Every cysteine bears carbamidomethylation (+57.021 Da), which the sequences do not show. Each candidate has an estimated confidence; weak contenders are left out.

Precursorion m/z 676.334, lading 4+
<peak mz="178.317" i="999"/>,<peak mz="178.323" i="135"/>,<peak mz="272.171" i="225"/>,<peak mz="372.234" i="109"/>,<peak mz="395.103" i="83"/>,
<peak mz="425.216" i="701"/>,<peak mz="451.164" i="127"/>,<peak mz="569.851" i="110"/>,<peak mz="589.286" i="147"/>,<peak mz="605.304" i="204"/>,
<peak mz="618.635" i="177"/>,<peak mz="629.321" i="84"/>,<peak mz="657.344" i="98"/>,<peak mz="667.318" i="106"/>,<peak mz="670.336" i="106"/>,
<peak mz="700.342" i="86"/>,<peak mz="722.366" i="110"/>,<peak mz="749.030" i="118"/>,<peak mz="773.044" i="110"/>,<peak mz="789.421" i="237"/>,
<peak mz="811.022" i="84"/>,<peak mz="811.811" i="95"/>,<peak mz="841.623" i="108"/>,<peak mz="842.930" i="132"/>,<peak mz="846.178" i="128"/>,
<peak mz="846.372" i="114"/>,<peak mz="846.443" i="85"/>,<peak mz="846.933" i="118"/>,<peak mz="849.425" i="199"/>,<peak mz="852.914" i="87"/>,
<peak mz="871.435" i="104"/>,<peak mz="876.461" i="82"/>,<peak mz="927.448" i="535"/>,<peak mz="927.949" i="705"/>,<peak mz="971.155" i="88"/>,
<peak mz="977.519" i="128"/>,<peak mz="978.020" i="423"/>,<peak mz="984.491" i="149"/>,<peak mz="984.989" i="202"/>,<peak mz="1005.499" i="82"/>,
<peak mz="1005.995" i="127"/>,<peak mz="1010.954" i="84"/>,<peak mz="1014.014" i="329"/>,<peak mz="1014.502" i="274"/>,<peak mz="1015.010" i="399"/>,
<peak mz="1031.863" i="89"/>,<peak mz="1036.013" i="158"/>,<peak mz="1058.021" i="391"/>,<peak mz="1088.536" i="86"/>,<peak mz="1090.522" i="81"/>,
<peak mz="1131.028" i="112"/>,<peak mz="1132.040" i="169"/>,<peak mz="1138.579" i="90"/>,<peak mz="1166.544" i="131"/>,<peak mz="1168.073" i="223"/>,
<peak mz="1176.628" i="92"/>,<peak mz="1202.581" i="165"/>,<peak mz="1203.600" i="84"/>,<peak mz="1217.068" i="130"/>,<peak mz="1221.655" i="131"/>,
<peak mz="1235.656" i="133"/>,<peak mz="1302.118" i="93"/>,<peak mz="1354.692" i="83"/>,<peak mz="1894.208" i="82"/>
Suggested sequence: RPTAQLLM[Oxidation]TMHEIEGEPFFADPR 40%; else RPTAQLLM[Oxidation]TMHELEGEPFFADPR 40%; else RPTAQLLMTM[Oxidation]HEIEGEPFFADPR 20%
Peak identities, assuming the first: y2 (272.171), y5 (605.304), y7 (849.425), y7++ (425.216), z5 (589.286), z19++ (1131.028), z20++ (1166.544), z21++ (1217.068), b16++ (927.448), b16+++ (618.635), b19+++ (749.030), c3 (372.234), c10 (1176.628), c11++ (657.344), c14++ (842.930), c15++ (871.435), c17++ (984.491), c18++ (1058.021), b16++ isotope (927.949), c17++ isotope (984.989)

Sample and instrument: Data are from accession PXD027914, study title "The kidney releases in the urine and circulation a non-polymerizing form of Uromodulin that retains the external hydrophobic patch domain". Sample details: organism: Homo sapiens; method: Orbitrap Fusion Lumos, trypsin digest, EThcD. Enzyme used for proteolysis: trypsin. MS/MS fragmentation: EThcD.